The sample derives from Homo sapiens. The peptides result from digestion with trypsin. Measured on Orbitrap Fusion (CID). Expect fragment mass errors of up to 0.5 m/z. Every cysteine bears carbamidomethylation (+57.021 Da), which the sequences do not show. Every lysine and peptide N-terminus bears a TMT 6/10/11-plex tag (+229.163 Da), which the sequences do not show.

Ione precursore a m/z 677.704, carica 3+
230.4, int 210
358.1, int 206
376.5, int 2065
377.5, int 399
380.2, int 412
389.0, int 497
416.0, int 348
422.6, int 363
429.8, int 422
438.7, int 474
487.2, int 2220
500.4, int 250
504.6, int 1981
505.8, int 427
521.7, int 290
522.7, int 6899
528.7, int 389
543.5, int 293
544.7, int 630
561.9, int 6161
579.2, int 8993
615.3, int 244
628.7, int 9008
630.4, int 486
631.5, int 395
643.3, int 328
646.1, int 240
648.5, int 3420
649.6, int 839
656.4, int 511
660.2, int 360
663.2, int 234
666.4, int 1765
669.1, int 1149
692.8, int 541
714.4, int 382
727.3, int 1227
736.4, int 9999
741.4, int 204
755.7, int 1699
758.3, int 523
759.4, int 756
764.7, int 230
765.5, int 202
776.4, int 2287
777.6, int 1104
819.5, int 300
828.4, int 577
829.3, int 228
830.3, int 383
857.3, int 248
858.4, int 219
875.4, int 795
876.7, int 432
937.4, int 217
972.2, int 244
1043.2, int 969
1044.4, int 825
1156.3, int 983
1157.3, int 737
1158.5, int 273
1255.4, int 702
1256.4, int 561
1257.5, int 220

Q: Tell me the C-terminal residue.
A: Lysine, i.e. K.

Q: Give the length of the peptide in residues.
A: It has 14 residues.

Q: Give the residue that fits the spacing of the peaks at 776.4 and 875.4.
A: It works out to 99.0, which fits valine (V) (residue mass 99.1).

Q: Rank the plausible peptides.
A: CPQVEEAIVQSGQK - very high, 99%

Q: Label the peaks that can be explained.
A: y1 (376.5); y4 (648.5); y5 (776.4); y6 (875.4); b2 (487.2); b3 (615.3); b4 (714.4); b6 (972.2); b7 (1043.2); b7^2 (522.7); b8 (1156.3); b8^2 (579.2); b9^2 (628.7); b11^2 (736.4); b13^2 (828.4); y4-18 (630.4); y5-18 (758.3); y5-17 (759.4); b11-18^2 or b11-17^2 (727.3); b12-18^2 or b12-17^2 (755.7); y1+i (377.5); y4+i (649.6); b8+i (1157.3)

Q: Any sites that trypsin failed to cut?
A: No missed sites.